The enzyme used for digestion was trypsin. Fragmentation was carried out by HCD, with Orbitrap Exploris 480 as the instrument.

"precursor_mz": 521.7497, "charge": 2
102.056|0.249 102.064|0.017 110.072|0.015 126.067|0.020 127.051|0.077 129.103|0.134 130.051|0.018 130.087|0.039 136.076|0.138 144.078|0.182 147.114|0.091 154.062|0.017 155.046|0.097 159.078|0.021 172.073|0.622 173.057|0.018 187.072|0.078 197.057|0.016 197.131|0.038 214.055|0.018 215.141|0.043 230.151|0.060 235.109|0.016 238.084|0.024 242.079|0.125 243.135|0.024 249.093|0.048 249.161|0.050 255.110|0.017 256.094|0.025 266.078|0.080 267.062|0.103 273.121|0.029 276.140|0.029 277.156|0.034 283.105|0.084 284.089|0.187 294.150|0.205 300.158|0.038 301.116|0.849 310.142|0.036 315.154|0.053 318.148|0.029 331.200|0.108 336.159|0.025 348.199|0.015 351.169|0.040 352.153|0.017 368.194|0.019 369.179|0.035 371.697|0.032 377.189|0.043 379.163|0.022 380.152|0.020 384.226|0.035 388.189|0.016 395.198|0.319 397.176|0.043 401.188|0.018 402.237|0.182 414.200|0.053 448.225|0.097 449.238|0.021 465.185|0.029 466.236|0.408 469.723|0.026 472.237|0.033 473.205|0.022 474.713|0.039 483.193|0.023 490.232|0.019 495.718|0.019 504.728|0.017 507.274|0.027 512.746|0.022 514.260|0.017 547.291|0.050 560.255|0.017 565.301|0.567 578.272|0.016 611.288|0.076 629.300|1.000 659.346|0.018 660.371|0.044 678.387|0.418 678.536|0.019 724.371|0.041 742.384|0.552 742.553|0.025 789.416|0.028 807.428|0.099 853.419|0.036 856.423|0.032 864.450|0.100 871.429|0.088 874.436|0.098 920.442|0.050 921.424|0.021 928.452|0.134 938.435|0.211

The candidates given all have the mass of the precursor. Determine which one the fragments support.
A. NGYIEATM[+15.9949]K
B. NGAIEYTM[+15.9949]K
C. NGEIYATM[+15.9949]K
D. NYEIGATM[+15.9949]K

C, that is, NGEIYATM[+15.9949]K. b and y ions matched in the spectrum: 8 for A, 6 for B, 13 for C and 5 for D.

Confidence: 99%
Identified fragments: 102.056: immonium E, 129.103: y1-H2O, 130.087: y1-NH3, 136.076: immonium Y, 144.078: a2, 147.114: y1, 154.062: b2-H2O, 155.046: b2-NH3, 159.078: GE-CO internal, 172.073: b2, 187.072: GE internal, 215.141: EI-CO internal, 230.151: y2-CH4SO, 235.109: YA internal, 243.135: EI internal, 249.093: TM[+15.9949] internal, 249.161: IY-CO internal, 273.121: a3, 276.140: y2-H2O, 277.156: IY internal, 283.105: b3-H2O, 284.089: b3-NH3, 294.150: y2, 300.158: GEI internal, 301.116: b3, 315.154: y5++, 318.148: YAT-H2O internal, 331.200: y3-CH4SO, 336.159: YAT internal, 371.697: y6++, 377.189: y3-H2O, 395.198: y3, 397.176: b4-NH3, 402.237: y4-CH4SO, 414.200: b4, 448.225: y4-H2O, 466.236: y4, 483.193: YATM[+15.9949] internal, 512.746: precursor-H2O++, 565.301: y5-CH4SO, 611.288: y5-H2O, 629.300: y5, 678.387: y6-CH4SO, 724.371: y6-H2O, 742.384: y6, 807.428: y7-CH4SO, 853.419: y7-H2O, 864.450: y8-CH4SO, 871.429: y7, 928.452: y8